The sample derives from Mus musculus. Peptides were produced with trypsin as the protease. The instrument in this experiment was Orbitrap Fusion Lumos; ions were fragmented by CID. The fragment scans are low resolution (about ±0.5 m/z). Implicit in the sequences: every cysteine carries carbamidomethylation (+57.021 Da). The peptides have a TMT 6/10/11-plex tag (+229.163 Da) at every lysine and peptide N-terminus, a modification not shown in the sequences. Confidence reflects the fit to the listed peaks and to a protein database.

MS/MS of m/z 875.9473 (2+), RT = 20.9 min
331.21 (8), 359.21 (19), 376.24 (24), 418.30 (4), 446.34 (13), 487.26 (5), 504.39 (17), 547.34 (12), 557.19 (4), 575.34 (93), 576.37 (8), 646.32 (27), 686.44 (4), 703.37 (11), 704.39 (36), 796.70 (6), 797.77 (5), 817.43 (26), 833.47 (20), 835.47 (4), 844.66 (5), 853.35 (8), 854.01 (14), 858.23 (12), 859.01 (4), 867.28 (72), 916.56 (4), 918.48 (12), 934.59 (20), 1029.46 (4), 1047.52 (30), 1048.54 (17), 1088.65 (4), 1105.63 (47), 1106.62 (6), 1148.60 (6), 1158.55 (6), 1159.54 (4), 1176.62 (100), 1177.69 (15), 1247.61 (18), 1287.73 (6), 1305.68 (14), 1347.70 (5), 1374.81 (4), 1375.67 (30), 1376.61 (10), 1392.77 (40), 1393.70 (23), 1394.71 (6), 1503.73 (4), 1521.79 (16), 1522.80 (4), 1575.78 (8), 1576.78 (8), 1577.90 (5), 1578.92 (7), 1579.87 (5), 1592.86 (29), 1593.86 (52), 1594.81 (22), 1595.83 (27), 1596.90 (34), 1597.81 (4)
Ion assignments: 376.24: y1+, 504.39: y2+, 704.39: y4+, 833.47: y5+, 934.59: y6+, 1048.54: y7+, 1105.63: y8+, 1176.62: y9+, 1305.68: y10+, 1392.77: y11+, 359.21: b1+, 446.34: b2+, 646.32: b4+, 703.37: b5+, 817.43: b6+, 918.48: b7+, 1047.52: b8+, 1247.61: b10+, 1375.67: b11+, 487.26: y2-NH3+, 686.44: y4-H2O+, 916.56: y6-H2O+, 1088.65: y8-NH3+, 1287.73: y10-H2O+, 1374.81: y11-H2O+, 557.19: b3-H2O+, 1029.46: b8-H2O+, 331.21: a1+, 418.30: a2+, 547.34: a3+, 1148.60: a9+, 1347.70: a11+, 575.34: b3+ or y3+, 867.28: p-H2O++, 1106.62: y8+ isotope, 1177.69: y9+ isotope, 1376.61: b11+ isotope, 1393.70: y11+ isotope
Peptide candidates: {"ESEAGNTEEAQK": "very strong"}
Modifications: only the fixed ones
Chemical formula: C66[13C]8H121N17[15N]2O29
Calculated monoisotopic mass: 1749.8787 Da
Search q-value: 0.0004
Protein match: Protein FAM114A2 (Fam114a2, Q8VE88)
Residues: 353-364
Organism: Mus musculus
Observed mass: 1749.880 Da
Residues whose order the peaks leave open: E9-A10